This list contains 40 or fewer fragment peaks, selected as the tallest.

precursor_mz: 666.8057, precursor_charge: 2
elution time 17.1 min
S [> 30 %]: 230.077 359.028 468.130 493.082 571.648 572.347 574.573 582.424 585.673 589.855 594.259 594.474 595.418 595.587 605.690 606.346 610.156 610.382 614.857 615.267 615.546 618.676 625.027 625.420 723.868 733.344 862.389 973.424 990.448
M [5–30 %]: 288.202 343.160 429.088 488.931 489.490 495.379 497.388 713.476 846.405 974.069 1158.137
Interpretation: DNLQESNDEIR
Confidence: 0.99
Not ruled out: none in contention
Molecular formula: C52H85N17O24
Theoretical neutral mass: 1331.5953 Da
Explained intensity: 17%
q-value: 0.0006
Neutral mass: 1331.597 Da
Residues whose order the peaks leave open: D1-N2, S6-E9, I10-R11
Fragment assignments: y2 (288.202), y6 (733.344), y7 (862.389), y8 (990.448), b2 (230.077), b3 (343.160), y8-NH3 (973.424)

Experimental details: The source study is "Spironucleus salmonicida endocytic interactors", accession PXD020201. This one is from Spironucleus salmonicida. Conditions of this sample: extract: native anti-HA co-immunoprecipitation eluate. The peptides come from proteins digested with trypsin. MS instrument: Orbitrap Fusion Lumos.